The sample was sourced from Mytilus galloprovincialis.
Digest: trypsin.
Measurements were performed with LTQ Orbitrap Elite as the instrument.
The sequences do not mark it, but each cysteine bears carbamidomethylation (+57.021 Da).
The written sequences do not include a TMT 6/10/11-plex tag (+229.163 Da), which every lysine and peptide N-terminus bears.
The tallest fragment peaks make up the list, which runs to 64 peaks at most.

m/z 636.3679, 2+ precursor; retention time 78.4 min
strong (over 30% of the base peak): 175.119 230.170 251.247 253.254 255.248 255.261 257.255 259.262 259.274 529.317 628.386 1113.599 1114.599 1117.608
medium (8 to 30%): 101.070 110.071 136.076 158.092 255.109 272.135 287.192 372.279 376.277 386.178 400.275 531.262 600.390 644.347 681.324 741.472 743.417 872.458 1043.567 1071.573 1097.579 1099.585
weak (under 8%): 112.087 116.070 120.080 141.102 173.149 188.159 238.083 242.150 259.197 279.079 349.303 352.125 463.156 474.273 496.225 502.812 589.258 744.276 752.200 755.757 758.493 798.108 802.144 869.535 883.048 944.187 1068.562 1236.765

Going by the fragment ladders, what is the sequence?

The precursor's neutral mass is 1270.721 Da, given m/z 636.3679 and charge 2+.

Stepping through the y ions from the C-terminus, beginning from water plus a proton (19.018):
y1 175.119: +156.101 = R
y(n) 531.262: +356.143 = an unresolved gap
y(n) 644.347: +113.085 = L/I
y(n) 743.417: +99.070 = V
y(n) 872.458: +129.041 = E
Step from the last y ion to MH+: 399.27 = a gap, perhaps A + V, or G + L/I, after taking off the terminal +229.16

b series read N-terminus first; origin at a proton (1.007):
b1 287.192: +286.185 = G with the terminal +229.16
b2 400.275: +113.083 = L/I
b3 529.317: +129.042 = E
b4 628.386: +99.069 = V
b5 741.472: +113.086 = L/I
b6 869.535: +128.063 = Q
The whole peptide (MH+ - H2O) lies 384.18 above the last b ion, matching an unresolved gap

Across the two ladders, b 869.535 to the complement of y 175.119: 228.08 = a gap, perhaps M + P, or N + N

From these steps alone: GLEVLQ(228.08 Da)R. Each L may be isoleucine.

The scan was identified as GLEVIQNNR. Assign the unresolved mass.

228.08 = NN (calculated 228.086)
Peptide mass: 1270.720 Da (calculated).

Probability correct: 0.99
Peak identities: 175.12 = y1, 531.26 = y4, 644.35 = y5, 743.42 = y6, 872.46 = y7, 287.19 = b1, 400.28 = b2, 529.32 = b3, 628.39 = b4, 741.47 = b5, 869.54 = b6, 158.09 = y1-NH3, 272.14 = y2-NH3, 386.18 = y3-NH3, 259.20 = a1, 372.28 = a2, 600.39 = a4, 101.07 = immonium Q, 112.09 = immonium R-NH3, 230.17 = tag ion